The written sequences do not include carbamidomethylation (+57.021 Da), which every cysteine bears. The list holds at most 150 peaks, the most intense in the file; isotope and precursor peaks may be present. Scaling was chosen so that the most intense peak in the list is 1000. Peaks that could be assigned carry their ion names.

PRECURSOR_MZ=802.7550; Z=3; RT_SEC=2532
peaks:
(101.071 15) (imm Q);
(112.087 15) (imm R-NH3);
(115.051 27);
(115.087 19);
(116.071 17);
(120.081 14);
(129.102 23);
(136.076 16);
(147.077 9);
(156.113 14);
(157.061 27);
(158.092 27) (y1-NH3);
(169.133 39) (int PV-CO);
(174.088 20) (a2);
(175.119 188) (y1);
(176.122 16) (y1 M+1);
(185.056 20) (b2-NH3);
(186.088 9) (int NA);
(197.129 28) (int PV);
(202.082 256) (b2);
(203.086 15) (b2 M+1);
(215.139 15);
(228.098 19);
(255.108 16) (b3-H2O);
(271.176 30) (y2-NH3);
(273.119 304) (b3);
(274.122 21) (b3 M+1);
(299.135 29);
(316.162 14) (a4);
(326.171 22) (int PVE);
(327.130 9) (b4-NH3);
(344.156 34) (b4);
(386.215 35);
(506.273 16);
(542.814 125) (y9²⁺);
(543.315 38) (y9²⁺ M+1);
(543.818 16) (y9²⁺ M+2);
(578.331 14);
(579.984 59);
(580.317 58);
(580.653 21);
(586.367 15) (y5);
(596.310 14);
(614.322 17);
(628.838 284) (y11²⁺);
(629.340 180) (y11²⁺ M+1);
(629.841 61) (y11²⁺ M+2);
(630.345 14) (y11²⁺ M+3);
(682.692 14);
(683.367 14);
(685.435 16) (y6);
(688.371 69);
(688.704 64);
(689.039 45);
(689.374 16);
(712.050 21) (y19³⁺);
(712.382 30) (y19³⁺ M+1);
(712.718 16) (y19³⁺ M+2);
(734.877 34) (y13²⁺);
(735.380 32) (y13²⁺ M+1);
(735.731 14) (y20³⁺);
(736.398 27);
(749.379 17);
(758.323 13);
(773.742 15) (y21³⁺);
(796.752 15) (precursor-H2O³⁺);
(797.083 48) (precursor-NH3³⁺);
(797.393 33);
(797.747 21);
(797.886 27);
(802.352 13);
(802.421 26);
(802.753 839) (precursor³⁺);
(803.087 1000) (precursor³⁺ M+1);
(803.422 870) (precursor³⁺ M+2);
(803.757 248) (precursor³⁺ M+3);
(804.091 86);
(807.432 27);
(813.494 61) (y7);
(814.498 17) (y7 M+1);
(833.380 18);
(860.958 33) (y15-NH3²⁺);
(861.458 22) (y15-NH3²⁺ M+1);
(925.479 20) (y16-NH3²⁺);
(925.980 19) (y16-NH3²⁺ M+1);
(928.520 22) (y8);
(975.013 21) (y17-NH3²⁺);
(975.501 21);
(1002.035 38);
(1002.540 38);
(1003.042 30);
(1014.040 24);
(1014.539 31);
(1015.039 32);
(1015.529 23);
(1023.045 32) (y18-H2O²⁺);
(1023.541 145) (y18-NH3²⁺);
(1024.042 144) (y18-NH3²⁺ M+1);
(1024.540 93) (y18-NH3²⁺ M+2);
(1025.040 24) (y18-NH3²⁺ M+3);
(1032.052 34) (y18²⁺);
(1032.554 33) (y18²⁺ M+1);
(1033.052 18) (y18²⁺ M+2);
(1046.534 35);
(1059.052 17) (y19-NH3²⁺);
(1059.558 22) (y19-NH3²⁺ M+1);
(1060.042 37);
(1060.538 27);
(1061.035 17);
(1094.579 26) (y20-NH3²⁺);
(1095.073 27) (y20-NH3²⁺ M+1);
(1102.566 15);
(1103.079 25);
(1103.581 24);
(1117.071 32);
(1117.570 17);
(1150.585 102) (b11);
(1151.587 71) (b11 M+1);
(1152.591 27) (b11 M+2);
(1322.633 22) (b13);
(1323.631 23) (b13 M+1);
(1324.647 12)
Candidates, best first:
* SNAAPVELRPDGDRDQVQAVIR, 99%
Calculated mass: 2405.2411 Da
Precursor mass error: +0.8 ppm
Share of listed intensity explained: 81%
Backbone bonds with an ion: 12 of 21
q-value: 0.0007
Neutral mass: 2405.243 Da
Peptide ends: one end was not made by the enzyme

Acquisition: Species of origin: Synechococcus elongatus PCC 7942 = FACHB-805. Recorded for this sample: strain: PCC 7942; material: isolated thylakoid membranes; genotype: wild type; medium: BG11; treatment: growth light (40 µmol photons m-2 s-1); time: 14 days. The proteins underwent trypsin digestion. Which instrument? Q Exactive.